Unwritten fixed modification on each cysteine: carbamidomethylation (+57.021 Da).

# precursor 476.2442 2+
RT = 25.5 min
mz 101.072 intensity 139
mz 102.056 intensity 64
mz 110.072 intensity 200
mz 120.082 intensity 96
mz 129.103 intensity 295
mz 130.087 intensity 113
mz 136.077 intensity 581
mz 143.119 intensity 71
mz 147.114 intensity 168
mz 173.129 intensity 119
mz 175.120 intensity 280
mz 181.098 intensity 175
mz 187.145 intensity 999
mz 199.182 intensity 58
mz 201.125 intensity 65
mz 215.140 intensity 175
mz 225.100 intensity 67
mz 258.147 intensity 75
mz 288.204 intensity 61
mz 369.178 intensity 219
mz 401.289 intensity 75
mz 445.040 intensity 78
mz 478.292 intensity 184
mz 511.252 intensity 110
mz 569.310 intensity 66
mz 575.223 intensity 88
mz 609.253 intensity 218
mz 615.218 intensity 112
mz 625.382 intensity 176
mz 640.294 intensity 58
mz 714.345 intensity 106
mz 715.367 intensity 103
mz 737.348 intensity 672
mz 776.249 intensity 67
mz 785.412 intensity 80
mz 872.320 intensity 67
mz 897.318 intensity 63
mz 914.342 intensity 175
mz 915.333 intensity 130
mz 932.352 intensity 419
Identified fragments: y1 147.11 | y6 640.29 | y7 737.35 | y7(2+) 369.18 | b2 215.14 | y1-H2O 129.10 | y1-NH3 130.09 | a2 187.15
Candidate sequences: {"TLPESAPSK and a sodium ion in place of a proton (+21.982 Da), position not fixed by the fragments": "40%"}

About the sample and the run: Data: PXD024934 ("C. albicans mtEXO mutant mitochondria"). Biological source: Candida albicans. Sample details: material: isolated mitochondria; extract: FASP trypsin digest. The digest was prepared with trypsin. Which instrument and fragmentation? LTQ Orbitrap Elite and HCD.